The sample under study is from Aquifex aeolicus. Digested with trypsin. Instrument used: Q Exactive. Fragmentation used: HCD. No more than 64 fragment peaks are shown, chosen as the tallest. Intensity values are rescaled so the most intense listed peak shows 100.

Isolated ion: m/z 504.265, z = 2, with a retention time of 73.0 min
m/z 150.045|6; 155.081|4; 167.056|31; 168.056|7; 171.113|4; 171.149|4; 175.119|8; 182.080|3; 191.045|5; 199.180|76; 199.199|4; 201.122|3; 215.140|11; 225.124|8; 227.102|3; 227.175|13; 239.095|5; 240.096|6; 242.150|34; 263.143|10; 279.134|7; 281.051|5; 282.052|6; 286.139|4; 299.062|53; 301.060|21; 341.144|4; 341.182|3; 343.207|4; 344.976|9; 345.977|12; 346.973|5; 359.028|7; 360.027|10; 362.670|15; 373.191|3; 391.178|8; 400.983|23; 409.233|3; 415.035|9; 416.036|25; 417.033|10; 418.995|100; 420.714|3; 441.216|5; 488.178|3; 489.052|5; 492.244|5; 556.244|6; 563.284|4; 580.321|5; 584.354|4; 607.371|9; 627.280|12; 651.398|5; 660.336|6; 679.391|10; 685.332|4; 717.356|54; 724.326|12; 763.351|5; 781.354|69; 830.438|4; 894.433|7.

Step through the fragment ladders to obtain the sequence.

Precursor m/z 504.265, charge 2+, neutral mass 1006.515 Da.

Reading from the C-terminal end, the y series starts at water plus a proton (19.018):
y 441.216: +422.198 = an unassigned stretch
y 556.244: +115.028 = D
y 627.280: +71.036 = A
y 724.326: +97.046 = P
y 781.354: +57.028 = G
y 894.433: +113.079 = L/I
From the final y ion to the full peptide (MH+): 113.09 = L/I

Putting the steps together: LLGPAD[gap 422.198]. This is not a full sequence. Mass does not tell L from I, so L stands for either.

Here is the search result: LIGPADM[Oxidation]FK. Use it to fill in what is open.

The gap of 422.198 is M[Oxidation]FK, calculated 422.199.
Peptide mass: 1006.516 Da (calculated).

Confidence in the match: 0.99
Fragment assignments: 199.18 is a2+ | 227.18 is b2+ | 341.14 is int. GPAD | 362.67 is y6++ | 391.18 is y7++ | 441.22 is y3+ | 492.24 is y4-CH4SO+ | 556.24 is y4+ | 563.28 is y5-CH4SO+ | 627.28 is y5+ | 660.34 is y6-CH4SO+ | 717.36 is y7-CH4SO+ | 724.33 is y6+ | 763.35 is y7-H2O+ | 781.35 is y7+ | 830.44 is y8-CH4SO+ | 894.43 is y8+